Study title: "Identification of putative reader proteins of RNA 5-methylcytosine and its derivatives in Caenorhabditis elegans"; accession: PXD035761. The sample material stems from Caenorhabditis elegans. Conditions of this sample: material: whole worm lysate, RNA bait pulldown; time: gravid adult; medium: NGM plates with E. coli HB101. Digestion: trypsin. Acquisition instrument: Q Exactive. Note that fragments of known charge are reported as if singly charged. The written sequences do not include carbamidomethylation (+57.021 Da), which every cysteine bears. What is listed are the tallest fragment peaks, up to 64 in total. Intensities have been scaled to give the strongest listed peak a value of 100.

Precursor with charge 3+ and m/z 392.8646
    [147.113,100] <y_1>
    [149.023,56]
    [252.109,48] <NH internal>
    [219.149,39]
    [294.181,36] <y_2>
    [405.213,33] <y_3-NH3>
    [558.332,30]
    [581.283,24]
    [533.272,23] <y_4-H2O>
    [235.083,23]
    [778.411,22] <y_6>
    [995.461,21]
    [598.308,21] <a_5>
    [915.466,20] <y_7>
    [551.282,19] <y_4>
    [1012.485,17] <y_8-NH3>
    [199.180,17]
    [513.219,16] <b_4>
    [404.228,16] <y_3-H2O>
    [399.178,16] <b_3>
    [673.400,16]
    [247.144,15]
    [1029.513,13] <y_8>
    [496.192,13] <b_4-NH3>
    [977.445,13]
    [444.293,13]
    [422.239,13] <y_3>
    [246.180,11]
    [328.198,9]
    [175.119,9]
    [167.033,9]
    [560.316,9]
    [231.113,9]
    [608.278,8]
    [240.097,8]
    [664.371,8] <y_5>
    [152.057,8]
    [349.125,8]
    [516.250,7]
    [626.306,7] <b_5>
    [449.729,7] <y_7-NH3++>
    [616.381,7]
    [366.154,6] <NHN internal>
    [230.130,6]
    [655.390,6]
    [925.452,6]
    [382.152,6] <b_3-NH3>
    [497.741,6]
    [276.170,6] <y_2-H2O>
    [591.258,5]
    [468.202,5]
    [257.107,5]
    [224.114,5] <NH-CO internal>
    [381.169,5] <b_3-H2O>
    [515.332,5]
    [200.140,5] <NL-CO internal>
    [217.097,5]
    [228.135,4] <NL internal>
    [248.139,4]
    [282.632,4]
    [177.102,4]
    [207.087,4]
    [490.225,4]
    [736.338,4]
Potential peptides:
* FNHNLEQFK, 99%
PTMs: none | Formula: C54H77N15O15 | Error: -0.3 ppm | Matched intensity: 52% | Bond coverage: 8 of 8 | Protein match: 26S proteasome non-ATPase regulatory subunit 3 (rpn-3, Q04908) | Organism: Caenorhabditis elegans | Precursor neutral mass: 1175.572 Da | Order not shown by the fragments: none